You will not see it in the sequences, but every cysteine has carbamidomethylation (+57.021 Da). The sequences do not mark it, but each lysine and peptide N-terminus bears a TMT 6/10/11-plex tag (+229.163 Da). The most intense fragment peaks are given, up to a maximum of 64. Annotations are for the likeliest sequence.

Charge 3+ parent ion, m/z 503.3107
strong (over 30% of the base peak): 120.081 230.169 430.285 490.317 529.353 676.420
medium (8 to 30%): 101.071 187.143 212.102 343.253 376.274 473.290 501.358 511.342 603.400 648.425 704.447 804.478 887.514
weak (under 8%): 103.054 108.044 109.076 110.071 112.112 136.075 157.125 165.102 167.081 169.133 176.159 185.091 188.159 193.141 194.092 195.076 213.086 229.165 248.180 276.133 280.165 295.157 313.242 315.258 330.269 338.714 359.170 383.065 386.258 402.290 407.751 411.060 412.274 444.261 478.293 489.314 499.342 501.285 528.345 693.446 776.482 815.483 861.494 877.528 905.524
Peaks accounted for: 120.081 imm. F; 490.317 y2; 529.353 b3; 230.169 intact tag; 430.285 b2; 676.420 b4; 376.274 y1; 603.400 y3; 501.358 a3; 343.253 b1; 804.478 b5; 473.290 y2-NH3; 101.071 imm. Q; 704.447 y4; 511.342 b3-H2O; 887.514 b6-H2O; 648.425 a4; 276.133 int. FQ; 315.258 a1; 412.274 b2-H2O; 905.524 b6; 402.290 a2; 776.482 a5; 877.528 a6; 407.751 y5-H2O(2+); 815.483 y5-NH3
Sequence: LSVFQTINK - 0.99
Elemental formula: C64[13C]8H120N14[15N]2O18
Monoisotopic mass: 1506.9176 Da
Mass error: -4.8 ppm
Measured neutral mass: 1506.910 Da

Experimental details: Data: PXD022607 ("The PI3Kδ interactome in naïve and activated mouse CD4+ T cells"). Species of origin: Mus musculus. Affinity purification of biotin-tagged PI3K p110δ from primary mouse CD4+ T cells, compared with control purifications from BirA-only mice, identifies the p110δ interactome. Purifications from unstimulated and TCR-stimulated cells were compared, and the interactome of naïve CD4+ T cells was compared with that of IL-2-expanded T cell blasts. Three independent experiments were TMT10plex-labelled and pooled. Recorded for this sample: material: CD4+ T cell blasts; extract: streptavidin affinity purification; mixed: p110δ-AviTag vs control pull-down, unstimulated vs TCR-stimulated. The protein sample was treated with trypsin for digestion. Note that the data were acquired on Q Exactive Plus with HCD fragmentation.